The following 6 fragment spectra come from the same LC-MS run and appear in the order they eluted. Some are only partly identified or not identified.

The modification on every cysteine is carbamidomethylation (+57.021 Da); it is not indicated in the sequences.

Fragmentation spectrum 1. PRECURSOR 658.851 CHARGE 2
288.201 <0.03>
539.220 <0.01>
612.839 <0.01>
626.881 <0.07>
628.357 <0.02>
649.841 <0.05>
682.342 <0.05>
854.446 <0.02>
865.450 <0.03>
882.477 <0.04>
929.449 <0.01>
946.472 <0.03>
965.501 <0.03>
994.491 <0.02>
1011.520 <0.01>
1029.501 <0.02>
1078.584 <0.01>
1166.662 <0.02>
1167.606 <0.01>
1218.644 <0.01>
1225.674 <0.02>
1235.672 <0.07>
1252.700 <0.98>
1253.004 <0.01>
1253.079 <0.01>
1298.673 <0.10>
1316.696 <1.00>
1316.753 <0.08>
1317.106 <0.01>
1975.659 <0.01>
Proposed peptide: KIEPM(ox)REELR (60%)
Matched peaks:
288.201 <0.03> = y2
539.220 <0.01> = ?
612.839 <0.01> = ?
626.881 <0.07> = ?
628.357 <0.02> = ?
649.841 <0.05> = prec-H2O++
682.342 <0.05> = ?
854.446 <0.02> = ?
865.450 <0.03> = ?
882.477 <0.04> = y7-CH4SO
929.449 <0.01> = y7-NH3
946.472 <0.03> = y7
965.501 <0.03> = b8-CH4SO
994.491 <0.02> = ?
1011.520 <0.01> = y8-CH4SO
1029.501 <0.02> = b8
1078.584 <0.01> = b9-CH4SO
1166.662 <0.02> = ?
1167.606 <0.01> = ?
1218.644 <0.01> = ?
1225.674 <0.02> = ?
1235.672 <0.07> = ?
1252.700 <0.98> = ?
1253.004 <0.01> = ?
1253.079 <0.01> = ?
1298.673 <0.10> = ?
1316.696 <1.00> = prec
1316.753 <0.08> = ?
1317.106 <0.01> = ?
1975.659 <0.01> = ?

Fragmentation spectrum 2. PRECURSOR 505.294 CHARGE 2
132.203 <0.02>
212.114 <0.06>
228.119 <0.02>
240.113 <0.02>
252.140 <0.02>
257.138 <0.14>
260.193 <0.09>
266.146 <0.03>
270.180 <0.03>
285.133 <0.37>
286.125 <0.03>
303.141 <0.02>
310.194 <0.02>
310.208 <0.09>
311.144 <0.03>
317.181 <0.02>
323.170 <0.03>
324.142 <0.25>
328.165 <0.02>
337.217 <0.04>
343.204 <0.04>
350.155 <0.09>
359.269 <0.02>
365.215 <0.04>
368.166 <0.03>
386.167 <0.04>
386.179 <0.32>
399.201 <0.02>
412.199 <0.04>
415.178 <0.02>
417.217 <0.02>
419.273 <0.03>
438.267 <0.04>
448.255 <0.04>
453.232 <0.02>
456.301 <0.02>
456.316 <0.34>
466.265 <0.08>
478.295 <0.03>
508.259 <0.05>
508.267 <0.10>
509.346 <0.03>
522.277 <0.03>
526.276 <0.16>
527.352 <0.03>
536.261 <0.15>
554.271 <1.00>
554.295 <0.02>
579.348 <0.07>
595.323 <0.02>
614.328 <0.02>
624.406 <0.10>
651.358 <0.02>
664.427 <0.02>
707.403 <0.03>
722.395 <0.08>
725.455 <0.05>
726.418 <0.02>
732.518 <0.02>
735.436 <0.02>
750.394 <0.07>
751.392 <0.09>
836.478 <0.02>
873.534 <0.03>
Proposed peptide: HFTPAPVLK (99%)
Matched peaks:
132.203 <0.02> = ?
212.114 <0.06> = ?
228.119 <0.02> = ?
240.113 <0.02> = ?
252.140 <0.02> = ?
257.138 <0.14> = a2
260.193 <0.09> = y2
266.146 <0.03> = ?
270.180 <0.03> = ?
285.133 <0.37> = b2
286.125 <0.03> = ?
303.141 <0.02> = ?
310.194 <0.02> = ?
310.208 <0.09> = ?
311.144 <0.03> = ?
317.181 <0.02> = ?
323.170 <0.03> = ?
324.142 <0.25> = ?
328.165 <0.02> = ?
337.217 <0.04> = ?
343.204 <0.04> = ?
350.155 <0.09> = ?
359.269 <0.02> = y3
365.215 <0.04> = PAPV internal
368.166 <0.03> = b3-H2O
386.167 <0.04> = ?
386.179 <0.32> = b3
399.201 <0.02> = ?
412.199 <0.04> = ?
415.178 <0.02> = ?
417.217 <0.02> = ?
419.273 <0.03> = ?
438.267 <0.04> = ?
448.255 <0.04> = ?
453.232 <0.02> = ?
456.301 <0.02> = ?
456.316 <0.34> = y4
466.265 <0.08> = ?
478.295 <0.03> = ?
508.259 <0.05> = ?
508.267 <0.10> = ?
509.346 <0.03> = ?
522.277 <0.03> = ?
526.276 <0.16> = a5
527.352 <0.03> = y5
536.261 <0.15> = b5-H2O
554.271 <1.00> = b5
554.295 <0.02> = ?
579.348 <0.07> = ?
595.323 <0.02> = ?
614.328 <0.02> = ?
624.406 <0.10> = y6
651.358 <0.02> = ?
664.427 <0.02> = ?
707.403 <0.03> = ?
722.395 <0.08> = a7
725.455 <0.05> = y7
726.418 <0.02> = ?
732.518 <0.02> = ?
735.436 <0.02> = ?
750.394 <0.07> = b7
751.392 <0.09> = ?
836.478 <0.02> = ?
873.534 <0.03> = ?

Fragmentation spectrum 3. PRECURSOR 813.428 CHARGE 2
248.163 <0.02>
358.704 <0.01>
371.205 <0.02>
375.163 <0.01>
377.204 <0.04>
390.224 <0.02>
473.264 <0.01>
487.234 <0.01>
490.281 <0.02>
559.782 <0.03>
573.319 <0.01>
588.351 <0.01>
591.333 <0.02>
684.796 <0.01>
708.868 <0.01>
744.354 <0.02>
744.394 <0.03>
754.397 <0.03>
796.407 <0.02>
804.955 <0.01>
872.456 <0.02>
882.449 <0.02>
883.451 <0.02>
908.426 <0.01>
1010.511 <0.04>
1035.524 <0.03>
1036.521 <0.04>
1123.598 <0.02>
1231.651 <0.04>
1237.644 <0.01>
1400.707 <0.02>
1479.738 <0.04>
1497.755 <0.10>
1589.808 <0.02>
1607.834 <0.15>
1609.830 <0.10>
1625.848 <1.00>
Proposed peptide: KPYNIQQYTIETK (80%); else KPYNLQQYTLETK (20%)
The I/L forms fit the peaks equally well.
Matched peaks, assuming the first:
248.163 <0.02> = y2
358.704 <0.01> = ?
371.205 <0.02> = b3-H2O
375.163 <0.01> = PYN internal
377.204 <0.04> = y3
390.224 <0.02> = ?
473.264 <0.01> = y4-NH3
487.234 <0.01> = ?
490.281 <0.02> = y4
559.782 <0.03> = b9-H2O++
573.319 <0.01> = y5-H2O
588.351 <0.01> = ?
591.333 <0.02> = y5
684.796 <0.01> = ?
708.868 <0.01> = ?
744.354 <0.02> = ?
744.394 <0.03> = b6
754.397 <0.03> = y6
796.407 <0.02> = ?
804.955 <0.01> = ?
872.456 <0.02> = b7
882.449 <0.02> = y7
883.451 <0.02> = ?
908.426 <0.01> = ?
1010.511 <0.04> = y8
1035.524 <0.03> = b8
1036.521 <0.04> = b8 M+1
1123.598 <0.02> = y9
1231.651 <0.04> = b10-H2O
1237.644 <0.01> = y10
1400.707 <0.02> = y11
1479.738 <0.04> = b12
1497.755 <0.10> = y12
1589.808 <0.02> = ?
1607.834 <0.15> = ?
1609.830 <0.10> = ?
1625.848 <1.00> = prec

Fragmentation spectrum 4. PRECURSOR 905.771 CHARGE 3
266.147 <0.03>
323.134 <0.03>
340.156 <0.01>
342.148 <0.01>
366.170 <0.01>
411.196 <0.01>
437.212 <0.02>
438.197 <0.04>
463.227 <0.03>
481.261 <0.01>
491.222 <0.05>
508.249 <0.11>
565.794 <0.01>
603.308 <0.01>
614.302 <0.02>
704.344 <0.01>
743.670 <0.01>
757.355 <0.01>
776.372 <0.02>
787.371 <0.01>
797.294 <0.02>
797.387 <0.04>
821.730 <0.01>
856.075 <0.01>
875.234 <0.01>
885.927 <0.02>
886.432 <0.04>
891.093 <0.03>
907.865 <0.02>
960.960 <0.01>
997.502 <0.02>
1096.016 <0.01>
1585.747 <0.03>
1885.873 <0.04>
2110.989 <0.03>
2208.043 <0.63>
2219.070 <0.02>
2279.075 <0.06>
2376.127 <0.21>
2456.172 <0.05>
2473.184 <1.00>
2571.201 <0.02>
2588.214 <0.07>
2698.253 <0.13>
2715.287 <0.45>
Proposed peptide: AGNPPAPPQDGKIEWCTVGHAEQQK (90%)
Matched peaks:
266.147 <0.03> = PPA internal
323.134 <0.03> = b4-NH3
340.156 <0.01> = b4
342.148 <0.01> = ?
366.170 <0.01> = ?
411.196 <0.01> = ?
437.212 <0.02> = b5
438.197 <0.04> = PPQD internal
463.227 <0.03> = ?
481.261 <0.01> = ?
491.222 <0.05> = b6-NH3
508.249 <0.11> = b6
565.794 <0.01> = ?
603.308 <0.01> = y5
614.302 <0.02> = ?
704.344 <0.01> = ?
743.670 <0.01> = ?
757.355 <0.01> = ?
776.372 <0.02> = ?
787.371 <0.01> = ?
797.294 <0.02> = ?
797.387 <0.04> = y7
821.730 <0.01> = ?
856.075 <0.01> = ?
875.234 <0.01> = ?
885.927 <0.02> = y15++
886.432 <0.04> = ?
891.093 <0.03> = ?
907.865 <0.02> = ?
960.960 <0.01> = ?
997.502 <0.02> = y9
1096.016 <0.01> = y19-NH3++
1585.747 <0.03> = y13
1885.873 <0.04> = y16
2110.989 <0.03> = y18
2208.043 <0.63> = y19
2219.070 <0.02> = ?
2279.075 <0.06> = y20
2376.127 <0.21> = y21
2456.172 <0.05> = y22-NH3
2473.184 <1.00> = y22
2571.201 <0.02> = ?
2588.214 <0.07> = ?
2698.253 <0.13> = ?
2715.287 <0.45> = prec

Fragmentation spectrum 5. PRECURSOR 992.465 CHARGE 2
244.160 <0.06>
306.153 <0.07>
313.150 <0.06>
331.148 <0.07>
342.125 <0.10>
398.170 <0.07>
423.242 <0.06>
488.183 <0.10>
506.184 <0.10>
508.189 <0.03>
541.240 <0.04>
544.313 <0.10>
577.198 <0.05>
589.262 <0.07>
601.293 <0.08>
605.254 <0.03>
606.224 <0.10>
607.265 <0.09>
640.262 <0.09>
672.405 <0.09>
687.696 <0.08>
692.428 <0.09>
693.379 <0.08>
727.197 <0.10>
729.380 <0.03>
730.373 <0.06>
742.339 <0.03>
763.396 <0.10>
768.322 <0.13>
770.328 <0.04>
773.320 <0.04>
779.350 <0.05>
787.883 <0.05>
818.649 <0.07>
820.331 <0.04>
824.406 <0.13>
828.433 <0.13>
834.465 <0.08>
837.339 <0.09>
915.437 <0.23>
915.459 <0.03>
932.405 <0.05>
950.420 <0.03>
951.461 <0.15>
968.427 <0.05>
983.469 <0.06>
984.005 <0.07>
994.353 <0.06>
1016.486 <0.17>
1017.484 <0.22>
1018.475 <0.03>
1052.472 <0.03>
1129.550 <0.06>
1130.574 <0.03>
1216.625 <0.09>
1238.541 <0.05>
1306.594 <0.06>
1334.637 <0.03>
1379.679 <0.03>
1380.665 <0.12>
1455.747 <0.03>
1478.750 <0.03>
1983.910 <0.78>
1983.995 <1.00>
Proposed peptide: ETQM(ox)VYSITGEGADLEPK (90%)
Matched peaks:
244.160 <0.06> = ?
306.153 <0.07> = ?
313.150 <0.06> = ?
331.148 <0.07> = ?
342.125 <0.10> = b3-NH3
398.170 <0.07> = ?
423.242 <0.06> = ?
488.183 <0.10> = b4-H2O
506.184 <0.10> = b4
508.189 <0.03> = ?
541.240 <0.04> = ?
544.313 <0.10> = ?
577.198 <0.05> = ?
589.262 <0.07> = ?
601.293 <0.08> = ?
605.254 <0.03> = b5
606.224 <0.10> = ?
607.265 <0.09> = ?
640.262 <0.09> = ?
672.405 <0.09> = ?
687.696 <0.08> = ?
692.428 <0.09> = ?
693.379 <0.08> = ?
727.197 <0.10> = ?
729.380 <0.03> = y7
730.373 <0.06> = ?
742.339 <0.03> = ?
763.396 <0.10> = ?
768.322 <0.13> = b6
770.328 <0.04> = ?
773.320 <0.04> = ?
779.350 <0.05> = ?
787.883 <0.05> = ?
818.649 <0.07> = ?
820.331 <0.04> = ?
824.406 <0.13> = ?
828.433 <0.13> = ?
834.465 <0.08> = ?
837.339 <0.09> = b7-H2O
915.437 <0.23> = y9
915.459 <0.03> = ?
932.405 <0.05> = ?
950.420 <0.03> = b8-H2O
951.461 <0.15> = ?
968.427 <0.05> = b8
983.469 <0.06> = prec-H2O++
984.005 <0.07> = ?
994.353 <0.06> = ?
1016.486 <0.17> = y10
1017.484 <0.22> = y10 M+1
1018.475 <0.03> = ?
1052.472 <0.03> = b9-NH3
1129.550 <0.06> = ?
1130.574 <0.03> = ?
1216.625 <0.09> = y12
1238.541 <0.05> = b11-NH3
1306.594 <0.06> = ?
1334.637 <0.03> = ?
1379.679 <0.03> = y13
1380.665 <0.12> = ?
1455.747 <0.03> = ?
1478.750 <0.03> = y14
1983.910 <0.78> = prec
1983.995 <1.00> = ?

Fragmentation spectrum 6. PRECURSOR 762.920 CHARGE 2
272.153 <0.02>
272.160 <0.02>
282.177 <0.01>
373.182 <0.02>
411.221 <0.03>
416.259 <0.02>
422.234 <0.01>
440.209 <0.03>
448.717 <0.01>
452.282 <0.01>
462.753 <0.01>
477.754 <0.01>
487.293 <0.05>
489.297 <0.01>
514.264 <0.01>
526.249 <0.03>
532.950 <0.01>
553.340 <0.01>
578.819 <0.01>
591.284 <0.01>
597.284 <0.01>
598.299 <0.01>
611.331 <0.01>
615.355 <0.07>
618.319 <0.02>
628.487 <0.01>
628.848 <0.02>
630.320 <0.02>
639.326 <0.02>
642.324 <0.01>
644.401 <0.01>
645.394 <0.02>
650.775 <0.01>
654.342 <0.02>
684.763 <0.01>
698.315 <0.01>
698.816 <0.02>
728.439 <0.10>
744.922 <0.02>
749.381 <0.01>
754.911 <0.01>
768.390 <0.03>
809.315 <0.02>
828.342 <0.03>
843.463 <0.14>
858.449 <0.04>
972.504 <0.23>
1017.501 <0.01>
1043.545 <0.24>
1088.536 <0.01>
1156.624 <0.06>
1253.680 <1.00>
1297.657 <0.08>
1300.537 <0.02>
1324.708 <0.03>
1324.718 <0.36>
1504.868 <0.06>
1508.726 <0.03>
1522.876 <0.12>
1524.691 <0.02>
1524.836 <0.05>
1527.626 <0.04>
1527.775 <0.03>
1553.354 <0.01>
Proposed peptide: TVAPLAEDLQAQIR (99%)
Matched peaks:
272.153 <0.02> = ?
272.160 <0.02> = b3
282.177 <0.01> = ?
373.182 <0.02> = ?
411.221 <0.03> = PLAE internal
416.259 <0.02> = y3
422.234 <0.01> = y7++
440.209 <0.03> = ?
448.717 <0.01> = ?
452.282 <0.01> = ?
462.753 <0.01> = ?
477.754 <0.01> = y8-H2O++
487.293 <0.05> = y4
489.297 <0.01> = ?
514.264 <0.01> = ?
526.249 <0.03> = PLAED internal
532.950 <0.01> = ?
553.340 <0.01> = b6
578.819 <0.01> = y10++
591.284 <0.01> = ?
597.284 <0.01> = ?
598.299 <0.01> = ?
611.331 <0.01> = ?
615.355 <0.07> = y5
618.319 <0.02> = ?
628.487 <0.01> = ?
628.848 <0.02> = ?
630.320 <0.02> = ?
639.326 <0.02> = ?
642.324 <0.01> = ?
644.401 <0.01> = ?
645.394 <0.02> = ?
650.775 <0.01> = ?
654.342 <0.02> = y12-NH3++
684.763 <0.01> = ?
698.315 <0.01> = ?
698.816 <0.02> = ?
728.439 <0.10> = y6
744.922 <0.02> = ?
749.381 <0.01> = ?
754.911 <0.01> = ?
768.390 <0.03> = ?
809.315 <0.02> = ?
828.342 <0.03> = ?
843.463 <0.14> = y7
858.449 <0.04> = ?
972.504 <0.23> = y8
1017.501 <0.01> = ?
1043.545 <0.24> = y9
1088.536 <0.01> = ?
1156.624 <0.06> = y10
1253.680 <1.00> = y11
1297.657 <0.08> = ?
1300.537 <0.02> = ?
1324.708 <0.03> = ?
1324.718 <0.36> = y12
1504.868 <0.06> = ?
1508.726 <0.03> = ?
1522.876 <0.12> = ?
1524.691 <0.02> = ?
1524.836 <0.05> = prec
1527.626 <0.04> = ?
1527.775 <0.03> = ?
1553.354 <0.01> = ?

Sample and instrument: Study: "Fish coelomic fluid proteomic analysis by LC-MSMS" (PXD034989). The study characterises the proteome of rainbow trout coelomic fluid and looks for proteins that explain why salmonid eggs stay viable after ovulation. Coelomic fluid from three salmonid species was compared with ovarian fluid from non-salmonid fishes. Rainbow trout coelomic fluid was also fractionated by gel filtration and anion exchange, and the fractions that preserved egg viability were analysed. Proteins were subjected to digestion with trypsin. Source instrument: timsTOF Pro.